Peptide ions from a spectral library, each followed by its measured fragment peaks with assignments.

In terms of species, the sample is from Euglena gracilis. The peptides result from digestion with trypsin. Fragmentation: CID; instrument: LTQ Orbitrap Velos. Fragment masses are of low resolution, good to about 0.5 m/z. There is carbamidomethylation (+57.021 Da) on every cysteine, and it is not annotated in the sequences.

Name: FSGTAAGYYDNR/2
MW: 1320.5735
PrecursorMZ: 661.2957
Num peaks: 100
207.15 2 a_2
235.09 2
272.25 3 y_2-NH3
274.01 3
281.24 3
288.52 1
289.18 11 y_2
299.22 4
330.27 2
348.25 3
352.20 4
357.26 1
365.34 1
370.22 4
375.30 5 b_4-H2O
388.30 2
393.26 5 b_4
401.33 3
404.34 4 y_3
405.29 2
418.28 3
419.29 3
427.38 2
428.24 3
429.35 1
436.26 2
445.46 1
446.27 11 b_5-H2O
447.34 1 b_5-H2O M+1
464.38 8 b_5
465.38 3
472.31 2
473.39 2
484.48 3
489.32 2
490.34 4
491.44 1
499.31 6
503.14 1
507.03 5
517.28 27 b_6-H2O
518.32 7 b_6-H2O M+1
521.54 1
526.49 1
529.52 1
535.36 20 b_6
536.33 4 b_6 M+1
544.36 6 y_10 2+
556.41 2
567.30 29 y_4
568.39 7 y_4 M+1
569.66 1
574.31 8 b_7-H2O
575.32 2 b_7-H2O M+1
579.13 3
583.72 1
588.08 4
592.45 3 b_7
609.22 2
612.71 1
613.63 1
621.28 1
626.44 2
627.43 1
629.89 3
630.90 2
634.61 7
710.47 2
719.35 1
720.35 1
730.38 23 y_5
731.52 6 y_5 M+1
737.39 10 b_8-H2O
738.51 4 b_8-H2O M+1
755.40 5 b_8
756.53 1 b_8 M+1
769.79 1
770.59 3
771.32 1
787.42 100 y_6
788.41 30 y_6 M+1
841.43 2 y_7-NH3
858.46 56 y_7
859.46 20 y_7 M+1
900.48 4 b_9-H2O
901.52 2 b_9-H2O M+1
918.48 2
929.50 27 y_8
930.49 8 y_8 M+1
1015.51 5 b_10-H2O
1016.54 2 b_10-H2O M+1
1030.58 3 y_9
1031.55 1 y_9 M+1
1033.56 8 b_10
1034.54 3 b_10 M+1
1070.69 1
1087.69 11 y_10
1088.59 4 y_10 M+1
1174.62 2
1184.64 2
Chance of being right: 99%

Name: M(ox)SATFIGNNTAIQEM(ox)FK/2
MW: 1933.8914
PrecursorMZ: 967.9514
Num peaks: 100
371.20 4
408.10 3
441.33 6 y_3
472.30 5
490.21 3
501.64 3
502.39 3
506.45 6
508.25 3
518.21 4
536.34 7 b_5-H2O
551.48 4
552.27 3
570.35 13 y_4
585.33 4
603.34 8
604.38 4
617.39 4
631.29 5
634.54 6
649.31 15 b_6-H2O
667.29 14 b_6
668.34 6 b_6 M+1
680.34 8 y_5-H2O
681.30 7
682.56 6
698.37 28 y_5
699.33 11 y_5 M+1
706.40 4 b_7-H2O
783.43 4
811.45 14 y_6
812.46 8 y_6 M+1
815.50 6 y_14 2+
820.40 6 b_8-H2O
821.47 6 b_8-NH3
838.41 9 b_8
850.85 4
851.79 6
873.49 4
882.51 11 y_7
883.50 9
890.54 3
894.86 3
899.38 4
908.11 4
918.57 7
919.65 6
920.38 4
927.42 20
928.30 7
929.87 3
932.85 10
936.23 38
937.08 10
983.69 8 y_8
984.61 5 y_8 M+1
1002.87 4
1013.27 4
1033.66 5
1079.61 3 y_9-H2O
1080.79 6
1089.59 3
1097.64 16 y_9
1098.69 6 y_9 M+1
1107.52 4 b_11-NH3
1124.60 4 b_11
1128.63 5
1168.64 3
1185.64 5
1194.63 3 y_10-NH3
1202.68 7
1204.65 11
1205.65 4
1211.79 20 y_10
1212.73 7 y_10 M+1
1213.74 4
1219.68 10 b_12-H2O
1220.65 9
1221.67 5
1222.73 3
1237.66 9 b_12
1243.69 3
1250.65 8 y_11-H2O
1251.66 11 y_11-NH3
1252.71 7 y_11-NH3 M+1
1268.58 100 y_11
1269.61 69 y_11 M+1
1270.74 25
1330.08 4
1365.01 4
1365.82 9 b_13
1366.55 4
1381.77 31 y_12
1382.77 23 y_12 M+1
1383.82 7
1528.86 14 y_13
1529.83 9 y_13 M+1
1530.99 8
1629.92 9 y_14
1630.82 7 y_14 M+1
Chance of being right: 99%

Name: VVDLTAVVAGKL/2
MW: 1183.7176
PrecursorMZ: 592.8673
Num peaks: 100
186.21 14
199.16 15 b_2
257.21 15
260.27 9 y_2
287.31 19
314.24 13 b_3
317.32 16 y_3
328.27 8
344.31 8
356.25 62
379.35 32
379.95 12 y_8 2+
387.05 11
388.30 45 y_4
415.17 7
425.58 8
426.37 8
427.36 10 b_4
451.46 10
454.46 6
455.44 35
456.51 9
460.56 24
465.50 19
474.59 14
482.39 8
487.37 47 y_5
492.09 8
495.87 12
500.32 16 a_5
502.89 11
510.04 40
510.92 6
518.39 8
527.47 40 b_11 2+
528.43 18
529.80 6
536.56 9
539.34 10
543.54 6 y_11 2+
554.15 8
557.75 6
561.95 9
566.92 7
599.39 33 b_6
613.25 16
617.67 7
620.51 7
626.63 8
627.65 12
629.99 9
633.23 8
635.33 10
642.51 7
644.13 8
646.03 29
655.63 29
657.56 40 y_7
658.59 13 y_7 M+1
670.36 9
680.55 23
687.48 7
697.56 7
698.43 100 b_7
699.56 22 b_7 M+1
703.41 9
704.69 41
715.65 15
721.43 36
722.32 8
725.54 7
727.59 6
742.45 12
749.72 13
751.84 13
757.50 60
758.62 76 y_8
759.56 17 y_8 M+1
769.49 11
779.55 15 b_8-H2O
796.94 23
797.56 52 b_8
798.66 8 b_8 M+1
829.54 11
850.50 10 b_9-H2O
855.67 16
868.57 57 b_9
869.66 11 b_9 M+1
871.71 11 y_9
924.60 9
925.62 39 b_10
947.68 12
953.59 6
968.83 13
969.72 9
982.77 17
986.73 62 y_10
987.64 24 y_10 M+1
1053.69 37 b_11
1054.78 17 b_11 M+1
Chance of being right: 99%

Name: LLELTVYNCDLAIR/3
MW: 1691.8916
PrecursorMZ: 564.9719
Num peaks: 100
175.14 4 y_1
199.22 5 a_2
227.19 5 b_2
276.23 3
278.15 3
288.17 11 y_2
356.27 9 b_3
359.26 28 y_3
360.31 5 y_3 M+1
367.47 5
374.33 7
394.16 3
417.35 3
422.62 6
431.40 33 y_7 2+
438.26 3
439.27 5
442.60 3
444.82 3
451.13 3
459.25 3
465.56 4
469.36 12 b_4
470.48 3 b_4 M+1
472.39 18 y_4
473.49 9
474.38 3
478.25 4
480.38 3
482.17 7
485.19 4
495.31 3
502.22 4
504.34 20
508.19 20
512.93 100 y_8 2+
513.79 7
529.25 10
532.34 3
536.24 7
537.40 5
538.32 9
539.26 3
570.52 10 b_5
587.38 34 y_5
588.47 9 y_5 M+1
591.38 3
604.71 7
611.57 7
613.01 28 y_10 2+
621.33 7
623.18 3
645.67 3
649.04 4
651.42 34 b_6-H2O
652.42 12 b_6-H2O M+1
654.60 14
655.44 5
659.31 5
660.07 3
667.70 5
668.49 6
669.51 49 b_6 or y_11 2+
670.51 14
673.32 3
694.76 5
695.86 4
697.63 3
703.60 12 b_12 2+
706.39 3
719.61 3
720.34 3
725.63 3
734.08 30 y_12 2+
735.00 3
739.55 3
745.81 4
747.40 23 y_6
748.44 8 y_6 M+1
749.62 4
755.23 4
760.27 6
761.26 4
790.64 4 y_13 2+
791.56 3
814.62 7
815.63 3
832.54 10 b_7
833.41 5 b_7 M+1
844.53 3
861.52 17 y_7
862.59 5 y_7 M+1
863.52 3
929.51 3
961.67 5
1024.54 5 y_8
1074.61 6
1221.61 6 b_10
1222.63 4 b_10 M+1
1405.78 3 b_12
Chance of being right: 99%

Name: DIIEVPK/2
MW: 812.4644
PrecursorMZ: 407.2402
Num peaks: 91
129.13 1
156.12 1
173.16 3
175.11 2
182.10 3
183.13 2
185.16 2
199.21 1
201.07 41 a_2
202.07 1
210.15 3
213.14 1
214.20 1
227.16 2
228.43 2
229.09 19 b_2
233.11 2
244.18 4 y_2
261.30 1
268.22 2
288.09 3
289.14 1
293.27 4
294.26 2
296.18 3
297.31 1
303.07 1
306.75 30
319.84 7
320.89 1
321.86 3
323.19 2
324.19 3 b_3-H2O
326.30 1
327.51 2
342.28 4 b_3
343.24 3 y_3
344.14 2
349.53 1
350.41 2
358.15 2
359.25 13
360.32 2
362.34 1
369.46 1
371.35 1
375.53 1
376.46 5
378.18 2
379.28 3
380.30 1
409.31 1
436.64 1
437.28 4
438.34 2
449.08 1
457.36 1
471.08 3
472.28 17 y_4
473.35 4 y_4 M+1
475.91 1
492.46 1
495.94 1
501.46 3
503.78 2
505.45 2
508.38 1
509.48 1
516.66 1
517.32 4
524.35 1
525.29 1
544.31 2
551.41 1
552.38 2
553.42 1
567.43 1
570.21 4
573.48 2
582.57 4
583.56 1
585.35 100 y_5
586.36 14 y_5 M+1
587.45 2
600.39 4
601.41 1
612.35 9
613.37 3
629.27 1
638.68 2
639.56 4
Chance of being right: 95%